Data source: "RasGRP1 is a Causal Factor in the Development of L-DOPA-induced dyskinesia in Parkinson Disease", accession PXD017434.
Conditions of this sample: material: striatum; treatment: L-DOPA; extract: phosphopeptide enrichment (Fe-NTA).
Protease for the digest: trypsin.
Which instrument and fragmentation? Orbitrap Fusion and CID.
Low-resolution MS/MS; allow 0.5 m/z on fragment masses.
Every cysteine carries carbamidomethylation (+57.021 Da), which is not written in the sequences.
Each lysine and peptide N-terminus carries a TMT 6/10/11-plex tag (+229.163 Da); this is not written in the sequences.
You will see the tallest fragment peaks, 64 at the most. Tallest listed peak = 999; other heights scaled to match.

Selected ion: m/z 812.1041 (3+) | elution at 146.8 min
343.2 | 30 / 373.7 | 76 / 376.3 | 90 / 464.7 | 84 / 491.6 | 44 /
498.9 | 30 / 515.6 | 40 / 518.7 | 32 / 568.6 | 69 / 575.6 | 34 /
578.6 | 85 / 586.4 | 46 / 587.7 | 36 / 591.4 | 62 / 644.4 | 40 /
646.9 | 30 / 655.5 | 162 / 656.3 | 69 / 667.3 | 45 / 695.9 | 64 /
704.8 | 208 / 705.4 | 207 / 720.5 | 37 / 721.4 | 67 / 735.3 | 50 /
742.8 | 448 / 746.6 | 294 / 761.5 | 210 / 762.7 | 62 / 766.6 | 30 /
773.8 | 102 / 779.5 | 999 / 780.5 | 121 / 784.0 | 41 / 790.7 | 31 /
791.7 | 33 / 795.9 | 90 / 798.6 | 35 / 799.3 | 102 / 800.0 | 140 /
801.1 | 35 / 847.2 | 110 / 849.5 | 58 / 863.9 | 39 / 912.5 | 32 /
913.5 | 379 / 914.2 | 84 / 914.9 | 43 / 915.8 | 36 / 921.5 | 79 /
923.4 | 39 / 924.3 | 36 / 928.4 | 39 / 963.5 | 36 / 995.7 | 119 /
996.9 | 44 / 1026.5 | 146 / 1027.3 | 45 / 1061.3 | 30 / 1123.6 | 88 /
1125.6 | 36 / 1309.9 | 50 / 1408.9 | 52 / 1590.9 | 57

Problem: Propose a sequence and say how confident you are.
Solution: LTAAGVGPVQGEVLS(+79.97)PASDK
Confidence in the match: 99%

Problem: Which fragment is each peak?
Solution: {"y1": 376.3, "y3": 578.6, "y5": 746.6, "y6": 913.5, "y7": 1026.5, "y8": 1125.6, "y10(2+)": 656.3, "y11(2+)": 720.5, "y14(2+)": 847.2, "b1": 343.2, "b3": 515.6, "b4": 586.4, "b6": 742.8, "b9": 995.7, "b10": 1123.6, "b12": 1309.9, "b12(2+)": 655.5, "b13": 1408.9, "b13(2+)": 704.8, "y7-98": 928.4, "b13-18(2+)": 695.9, "b15-98": 1590.9, "b15-98(2+)": 795.9, "b18-18(2+)": 963.5, "p-98(3+)": 779.5}